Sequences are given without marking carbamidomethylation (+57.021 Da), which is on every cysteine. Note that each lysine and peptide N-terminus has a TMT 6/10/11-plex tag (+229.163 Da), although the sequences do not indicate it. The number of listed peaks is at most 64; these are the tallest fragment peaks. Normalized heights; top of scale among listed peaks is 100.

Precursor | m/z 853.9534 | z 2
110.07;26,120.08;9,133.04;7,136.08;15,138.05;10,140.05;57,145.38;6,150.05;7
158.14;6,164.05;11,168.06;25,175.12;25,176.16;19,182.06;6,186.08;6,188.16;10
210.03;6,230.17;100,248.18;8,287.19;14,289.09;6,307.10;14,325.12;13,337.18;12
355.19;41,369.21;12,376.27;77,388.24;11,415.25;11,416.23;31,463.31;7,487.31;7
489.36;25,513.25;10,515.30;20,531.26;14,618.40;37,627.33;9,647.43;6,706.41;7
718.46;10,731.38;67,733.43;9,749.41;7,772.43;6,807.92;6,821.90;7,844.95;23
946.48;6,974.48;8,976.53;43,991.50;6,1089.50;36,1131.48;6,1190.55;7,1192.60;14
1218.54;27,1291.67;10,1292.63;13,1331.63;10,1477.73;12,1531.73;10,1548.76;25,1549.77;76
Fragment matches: 376.27 [y1 +K], 489.36 [y2 +I], 618.40 [y3 +E], 733.43 [y4 +N[Deamidated]], 976.53 [y6 +GW], 1192.60 [y8 +TD], 1291.67 [y9 +V], 287.19 [b1 +G], 416.23 [b2 +E], 515.30 [b3 +V], 731.38 [b5 +TD], 974.48 [b7 +GW], 1089.50 [b8 +N[Deamidated]], 1218.54 [b9 +E], 1331.63 [b10 +I], 388.24 [a2], 487.31 [a3], 946.48 [a7], 1190.55 [a9], 844.95 [parent-H2O(2+)], 230.17 [whole tag]
Peptide: GEVTDGWN[Deamidated]EIK - 99%
Modifications: deamidation on N8 | Elemental formula: C70[13C]8H121N15[15N]2O25 | Calculated monoisotopic mass: 1705.8929 Da | Precursor error: -0.4 ppm | Explained intensity: 49%

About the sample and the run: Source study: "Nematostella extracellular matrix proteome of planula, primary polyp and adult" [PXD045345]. The material is from Nematostella vectensis. Recorded for this sample: material: decellularized mesoglea (extracellular matrix). Enzymatic digestion was performed using trypsin. The data come from Q Exactive.